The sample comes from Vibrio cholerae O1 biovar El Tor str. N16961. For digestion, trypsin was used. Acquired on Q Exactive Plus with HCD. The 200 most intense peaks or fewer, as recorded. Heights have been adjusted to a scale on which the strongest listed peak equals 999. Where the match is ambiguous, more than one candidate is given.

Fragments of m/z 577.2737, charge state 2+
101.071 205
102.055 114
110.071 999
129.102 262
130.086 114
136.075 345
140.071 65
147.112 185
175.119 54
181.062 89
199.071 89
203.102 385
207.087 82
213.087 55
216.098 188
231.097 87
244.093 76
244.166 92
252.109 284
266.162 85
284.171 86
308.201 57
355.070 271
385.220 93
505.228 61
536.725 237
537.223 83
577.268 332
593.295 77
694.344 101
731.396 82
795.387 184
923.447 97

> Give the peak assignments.
147.112 y1 +K, 244.166 y2 +P, 593.295 y5 +TM(+15.99)T, 694.344 y6 +T, 795.387 y7 +T, 923.447 y8 +Q, 231.097 b2 +TE, 129.102 y1-H2O, 130.086 y1-NH3, 731.396 y7-CH4SO, 213.087 b2-H2O, 203.102 a2, 577.268 prec++, 101.071 Imm-Q, 102.055 Imm-E

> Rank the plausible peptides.
TEQTTTM(+15.99)TPK (0.99)

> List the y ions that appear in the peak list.
y1, y2, y5, y6, y7 and y8.

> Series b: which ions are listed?
b2.